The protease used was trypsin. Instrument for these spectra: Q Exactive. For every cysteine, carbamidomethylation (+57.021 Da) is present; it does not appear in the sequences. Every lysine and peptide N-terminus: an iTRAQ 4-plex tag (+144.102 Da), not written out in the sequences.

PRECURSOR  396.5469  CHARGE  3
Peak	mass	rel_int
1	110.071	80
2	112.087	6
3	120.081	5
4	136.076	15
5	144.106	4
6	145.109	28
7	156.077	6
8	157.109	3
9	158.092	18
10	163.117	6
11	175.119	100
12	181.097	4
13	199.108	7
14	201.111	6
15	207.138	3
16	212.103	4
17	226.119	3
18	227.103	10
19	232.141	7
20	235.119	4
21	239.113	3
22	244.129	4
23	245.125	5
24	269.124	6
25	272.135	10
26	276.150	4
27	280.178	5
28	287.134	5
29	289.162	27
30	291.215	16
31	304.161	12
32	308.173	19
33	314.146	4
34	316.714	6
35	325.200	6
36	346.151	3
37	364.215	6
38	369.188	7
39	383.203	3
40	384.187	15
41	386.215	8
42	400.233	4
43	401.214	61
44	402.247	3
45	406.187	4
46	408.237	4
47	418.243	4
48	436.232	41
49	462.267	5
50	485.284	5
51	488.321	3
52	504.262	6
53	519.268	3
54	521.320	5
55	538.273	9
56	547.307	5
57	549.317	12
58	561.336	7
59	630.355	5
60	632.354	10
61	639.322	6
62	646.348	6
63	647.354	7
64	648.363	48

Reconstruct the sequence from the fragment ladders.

Given a precursor m/z of 396.5469 and a charge of 3+, the neutral mass equals 1186.619 Da.

Reading from the C-terminal end, the y series starts at water plus a proton (19.018):
y1 175.119: +156.101 = R
y2 304.161: +129.042 = E
y3 401.214: +97.053 = P
y4 538.273: +137.059 = H
y5 639.322: +101.049 = T
Difference between MH+ and the last y ion: 548.30 = residues not identified by this step

b ladder from the N-terminus, baseline proton = 1.007:
b1 308.173: +307.166 = Y with the terminal +144.10
b2 436.232: +128.059 = Q
b3 549.317: +113.085 = L/I

Assigned peptide YQITHPER, theoretical mass 1186.622 Da. These steps cannot tell L from I.

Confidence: very high
Matched peaks:
175.119 y1 +R
304.161 y2 +E
401.214 y3 +P
201.111 y3^2+
538.273 y4 +H
639.322 y5 +T
308.173 b1 +Y
436.232 b2 +Q
549.317 b3 +I
157.109 y1-H2O
158.092 y1-NH3
287.134 y2-NH3
383.203 y3-H2O
384.187 y3-NH3
632.354 b4-H2O
280.178 a1
408.237 a2
521.320 a3
199.108 int(PE-CO)
227.103 int(PE)
235.119 int(HP)
239.113 int(TH)
110.071 imm. H
112.087 imm. R-NH3
136.076 imm. Y
145.109 cleaved tag